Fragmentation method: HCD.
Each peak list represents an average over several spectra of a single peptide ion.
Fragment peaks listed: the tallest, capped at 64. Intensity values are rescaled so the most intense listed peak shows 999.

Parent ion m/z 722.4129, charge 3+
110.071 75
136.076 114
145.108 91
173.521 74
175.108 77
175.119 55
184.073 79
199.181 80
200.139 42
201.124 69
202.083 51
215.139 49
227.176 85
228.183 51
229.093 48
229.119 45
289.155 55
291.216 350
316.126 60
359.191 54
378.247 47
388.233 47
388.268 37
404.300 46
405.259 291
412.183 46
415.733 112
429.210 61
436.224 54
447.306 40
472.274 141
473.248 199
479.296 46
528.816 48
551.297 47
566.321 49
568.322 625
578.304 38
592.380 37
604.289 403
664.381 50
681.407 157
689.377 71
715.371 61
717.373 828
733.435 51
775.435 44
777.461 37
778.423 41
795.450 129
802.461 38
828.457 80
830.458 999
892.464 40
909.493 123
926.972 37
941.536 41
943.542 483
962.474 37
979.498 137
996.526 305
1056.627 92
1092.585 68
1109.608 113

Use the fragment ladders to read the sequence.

The precursor appears at m/z 722.4129 with charge 3+; its neutral mass is 2164.217 Da.

y ladder, starting at 19.018 for water plus a proton, read from the C-terminus:
y1 291.216: +272.198 = K(+144.10)
y2 405.259: +114.043 = N
y3 568.322: +163.063 = Y
y4 681.407: +113.085 = L/I
y5 795.450: +114.043 = N
y6 909.493: +114.043 = N
y7 996.526: +87.033 = S
y8 1109.608: +113.082 = L/I
Interval from the last y ion to the full peptide (MH+): 1055.62 = a gap, left open

b ions, from the N-terminus, starting at a proton (1.007):
b 473.248: +472.241 = a gap, left open
b 604.289: +131.041 = M
b 717.373: +113.084 = L/I
b 830.458: +113.085 = L/I
b 943.542: +113.084 = L/I
b 1056.627: +113.085 = L/I

Putting the steps together: [472.241 Da]MLLLLLSNNLYNK[iTRAQ4plex]. This is not a full sequence. Each L may be isoleucine.

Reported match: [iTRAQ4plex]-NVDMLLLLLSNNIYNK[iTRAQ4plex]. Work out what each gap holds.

- [iTRAQ4plex]-NVD: calculated 472.240, observed 472.241
Whole peptide: calculated 2164.217 Da, measured 2164.217.

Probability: 99%
Annotated peaks: b6 (830.458) | b5 (717.373) | y3 (568.322) | b7 (943.542) | b4 (604.289) | y1 (291.216) | y7 (996.526) | y2 (405.259) | b3 (473.248) | y4 (681.407) | y7-NH3 (979.498) | y5 (795.450) | y6 (909.493) | imm(Y) (136.076) | y8 (1109.608) | b8 (1056.627) | whole tag (145.108) | internal LL (227.176) | internal LL-CO (199.181) | internal SN-H2O (184.073) | a5 (689.377) | internal LS (201.124) | y8-NH3 (1092.585) | internal LSNN (429.210) | internal SNN (316.126) | internal SN (202.083) | y4-NH3 (664.381) | internal NN (229.093) | y2-NH3 (388.233) | y3-NH3 (551.297) | y5-NH3 (778.423) | y6-NH3 (892.464) | a6 (802.461)